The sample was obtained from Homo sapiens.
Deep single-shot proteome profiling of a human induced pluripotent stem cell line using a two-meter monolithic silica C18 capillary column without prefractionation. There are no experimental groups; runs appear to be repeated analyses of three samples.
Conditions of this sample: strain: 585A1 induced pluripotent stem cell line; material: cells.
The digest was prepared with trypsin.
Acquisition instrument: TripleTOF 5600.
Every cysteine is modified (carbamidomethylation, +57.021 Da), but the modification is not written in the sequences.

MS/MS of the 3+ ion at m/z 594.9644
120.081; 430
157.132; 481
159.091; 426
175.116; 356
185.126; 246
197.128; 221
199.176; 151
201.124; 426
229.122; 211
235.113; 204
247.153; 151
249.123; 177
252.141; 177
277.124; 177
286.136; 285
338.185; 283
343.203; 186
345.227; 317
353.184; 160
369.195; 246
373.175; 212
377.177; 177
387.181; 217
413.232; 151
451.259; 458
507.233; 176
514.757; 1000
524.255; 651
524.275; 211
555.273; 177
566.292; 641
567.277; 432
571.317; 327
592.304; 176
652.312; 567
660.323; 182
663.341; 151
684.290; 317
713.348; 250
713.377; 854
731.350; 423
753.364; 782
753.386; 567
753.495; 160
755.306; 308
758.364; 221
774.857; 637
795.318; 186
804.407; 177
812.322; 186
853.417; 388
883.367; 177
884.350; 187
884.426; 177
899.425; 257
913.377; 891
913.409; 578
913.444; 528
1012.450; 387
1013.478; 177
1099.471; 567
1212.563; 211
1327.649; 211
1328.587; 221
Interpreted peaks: {"175.116": "y1", "338.185": "y2", "524.255": "y3", "652.312": "y4", "753.364": "y5", "377.177": "y5++", "913.409": "y6", "1012.450": "y7", "1099.471": "y8", "1212.563": "y9", "185.126": "b2", "343.203": "b4", "571.317": "b6", "507.233": "y3-NH3", "157.132": "a2", "286.136": "int. GID", "387.181": "int. TGID", "159.091": "imm. W"}
Candidates, best first:
#1 ALTGIDLSVCTQWYR: firm, 99%
Modifications: only the fixed ones
Molecular formula: C79H123N21O24S
Theoretical neutral mass: 1781.8771 Da
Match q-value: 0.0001